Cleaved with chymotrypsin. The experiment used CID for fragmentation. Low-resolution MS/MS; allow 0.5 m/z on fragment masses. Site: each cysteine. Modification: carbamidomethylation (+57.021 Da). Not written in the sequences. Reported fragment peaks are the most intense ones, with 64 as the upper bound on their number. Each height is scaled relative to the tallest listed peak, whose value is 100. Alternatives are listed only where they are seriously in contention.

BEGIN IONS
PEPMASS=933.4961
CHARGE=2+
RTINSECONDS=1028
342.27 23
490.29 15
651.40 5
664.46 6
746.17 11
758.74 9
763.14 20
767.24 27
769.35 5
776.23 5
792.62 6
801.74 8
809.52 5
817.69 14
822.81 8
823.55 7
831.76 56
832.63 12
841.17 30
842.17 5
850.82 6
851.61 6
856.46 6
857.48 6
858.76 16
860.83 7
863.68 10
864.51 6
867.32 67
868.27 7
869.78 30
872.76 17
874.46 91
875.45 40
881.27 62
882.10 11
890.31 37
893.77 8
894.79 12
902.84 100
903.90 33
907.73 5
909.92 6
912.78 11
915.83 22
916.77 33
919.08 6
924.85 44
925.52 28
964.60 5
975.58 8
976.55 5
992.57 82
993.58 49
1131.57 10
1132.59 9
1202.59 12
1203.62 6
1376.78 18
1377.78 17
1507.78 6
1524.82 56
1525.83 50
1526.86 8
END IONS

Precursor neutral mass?
(m/z − 1.00728) × 2 = 1864.978 Da.

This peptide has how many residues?
18 residues in total.

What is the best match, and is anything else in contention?
KGRPPKAGAEPASEREVS (99%)

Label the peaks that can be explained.
* 342.27 = b3
* 490.29 = y4
* 664.46 = b6
* 763.14 = y15++
* 767.24 = b15++
* 792.62 = b8
* 831.76 = b16++
* 841.17 = y16++
* 856.46 = y8-H2O
* 857.48 = y8-NH3
* 863.68 = b9
* 864.51 = b9 isotope
* 869.78 = y17++
* 874.46 = y8
* 875.45 = y8 isotope
* 881.27 = b17++
* 924.85 = p-H2O++
* 964.60 = a10
* 975.58 = b10-NH3
* 976.55 = b10-NH3 isotope
* 992.57 = b10
* 993.58 = b10 isotope
* 1131.57 = y11
* 1132.59 = y11 isotope
* 1202.59 = y12
* 1203.62 = y12 isotope
* 1376.78 = b14
* 1377.78 = b14 isotope
* 1507.78 = y15-NH3
* 1524.82 = y15
* 1525.83 = y15 isotope